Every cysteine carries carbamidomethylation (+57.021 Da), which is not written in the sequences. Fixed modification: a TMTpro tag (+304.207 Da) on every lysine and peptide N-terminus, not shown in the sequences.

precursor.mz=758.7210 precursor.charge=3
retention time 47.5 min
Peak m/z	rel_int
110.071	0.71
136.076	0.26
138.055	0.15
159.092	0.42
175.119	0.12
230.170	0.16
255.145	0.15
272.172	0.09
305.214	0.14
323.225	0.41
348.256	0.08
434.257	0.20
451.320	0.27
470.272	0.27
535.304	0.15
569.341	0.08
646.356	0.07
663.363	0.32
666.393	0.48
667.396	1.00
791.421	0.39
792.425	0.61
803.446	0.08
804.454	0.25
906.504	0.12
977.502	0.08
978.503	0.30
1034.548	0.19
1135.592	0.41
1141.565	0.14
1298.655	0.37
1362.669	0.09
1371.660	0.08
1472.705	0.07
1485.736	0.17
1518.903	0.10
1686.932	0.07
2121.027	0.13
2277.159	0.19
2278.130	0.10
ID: ETQQWYTETHPVPTPR - very high
Mods: only the fixed ones | Calculated mass: 2273.1401 Da | Precursor mass error: +0.5 ppm | Intensity explained: 42% | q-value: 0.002 | Source protein: Semaphorin 4B (Sema4b, F1LSV0) | Protein's organism: Rattus norvegicus | Residues whose order the peaks leave open: Y6-T9, P13-T14
Fragment ions:
175.12	y1 +R
272.17	y2 +P
470.27	y4 +PT
569.34	y5 +V
666.39	y6 +P
803.45	y7 +H
434.26	b1 +E
535.30	b2 +T
663.36	b3 +Q
791.42	b4 +Q
977.50	b5 +W
255.15	y2-NH3
110.07	immonium H
136.08	immonium Y
159.09	immonium W
305.21	cleaved tag

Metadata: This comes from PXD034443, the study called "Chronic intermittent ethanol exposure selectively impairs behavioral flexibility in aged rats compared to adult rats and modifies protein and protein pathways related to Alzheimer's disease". Sample species: Rattus norvegicus. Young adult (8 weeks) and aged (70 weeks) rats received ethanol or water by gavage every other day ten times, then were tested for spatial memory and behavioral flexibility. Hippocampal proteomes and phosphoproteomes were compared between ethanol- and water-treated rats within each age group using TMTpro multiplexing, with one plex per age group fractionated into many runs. Experimental condition: material: hippocampus; time: young adult (8 weeks old at start); tmt mix: ethanol gavage and water gavage rats; fraction: 17. Peptides were generated by digestion with trypsin. The instrument was Q Exactive HF.